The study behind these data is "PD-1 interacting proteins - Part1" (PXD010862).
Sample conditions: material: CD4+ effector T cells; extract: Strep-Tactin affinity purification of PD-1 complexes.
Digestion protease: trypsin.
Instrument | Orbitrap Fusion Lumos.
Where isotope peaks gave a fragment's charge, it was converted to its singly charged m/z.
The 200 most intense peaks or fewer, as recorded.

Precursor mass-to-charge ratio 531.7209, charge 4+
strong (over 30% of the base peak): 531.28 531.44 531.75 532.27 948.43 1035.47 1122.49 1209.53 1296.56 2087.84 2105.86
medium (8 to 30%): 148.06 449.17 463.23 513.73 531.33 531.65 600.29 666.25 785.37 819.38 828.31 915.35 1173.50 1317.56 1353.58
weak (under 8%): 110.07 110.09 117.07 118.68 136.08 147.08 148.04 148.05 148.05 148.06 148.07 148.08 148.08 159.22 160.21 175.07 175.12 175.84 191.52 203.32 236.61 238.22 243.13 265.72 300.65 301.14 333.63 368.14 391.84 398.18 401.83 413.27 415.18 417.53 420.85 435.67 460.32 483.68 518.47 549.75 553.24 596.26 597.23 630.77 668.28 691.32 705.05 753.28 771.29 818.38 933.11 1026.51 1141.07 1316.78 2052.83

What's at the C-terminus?
Arginine, i.e. R.

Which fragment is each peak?
175.12 (y1); 463.23 (y5); 600.29 (y6); 300.65 (y6^2+); 785.37 (y8); 948.43 (y9); 1035.47 (y10); 1122.49 (y11); 1209.53 (y12); 1296.56 (y13); 1353.58 (y14); 597.23 (b6); 771.29 (b8); 828.31 (b9); 915.35 (b10); 596.26 (y12-H2O^2+); 668.28 (y14-H2O^2+); 666.25 (b7-H2O); 333.63 (b7-H2O^2+); 753.28 (b8-H2O); 449.17 (b10-H2O^2+); 147.08 (internal SS-CO); 175.07 (internal SS); 110.07 (imm. H); 136.08 (imm. Y)

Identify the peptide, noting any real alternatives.
GEQ(deam)HGSSSGSSSSYGQHGSGSR [probable]